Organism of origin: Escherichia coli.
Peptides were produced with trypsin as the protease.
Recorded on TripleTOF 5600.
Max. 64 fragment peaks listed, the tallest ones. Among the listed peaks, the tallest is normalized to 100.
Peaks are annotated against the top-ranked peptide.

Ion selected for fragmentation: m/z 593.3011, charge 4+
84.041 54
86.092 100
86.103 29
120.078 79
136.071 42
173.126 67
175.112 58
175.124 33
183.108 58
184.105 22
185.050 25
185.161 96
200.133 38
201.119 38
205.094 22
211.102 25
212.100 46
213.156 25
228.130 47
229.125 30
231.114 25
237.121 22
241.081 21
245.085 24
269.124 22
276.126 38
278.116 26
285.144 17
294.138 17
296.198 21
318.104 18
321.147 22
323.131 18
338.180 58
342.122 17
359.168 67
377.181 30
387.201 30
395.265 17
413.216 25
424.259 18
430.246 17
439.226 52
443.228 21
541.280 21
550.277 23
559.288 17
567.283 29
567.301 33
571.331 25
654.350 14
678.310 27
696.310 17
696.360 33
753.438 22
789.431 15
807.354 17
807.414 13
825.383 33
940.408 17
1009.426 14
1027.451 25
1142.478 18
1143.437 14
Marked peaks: imm(F) at 120.078; b2 at 213.156; y2 at 338.180; FGAT internal at 377.181; y3 at 439.226; y4 at 567.283; b6-H2O at 571.331; y5-H2O at 678.310; y6-H2O at 807.354; y6 at 825.383; y7 at 940.408; y8-H2O at 1009.426; y8 at 1027.451; y9 at 1142.478
Potential peptides:
1. VIFGATVTVLNLDSDEEQTYR: 90%
Modified residues: none
Molecular formula: C104H164N26O37
Monoisotopic mass: 2369.1751 Da
Share of listed intensity explained: 22%
Source protein: Transcription elongation factor GreA (greA, P0A6W7)
Protein's organism: Escherichia coli
Precursor neutral mass: 2369.175 Da
Residues the ladder does not order: V1-I2, F3-L12, Y20-R21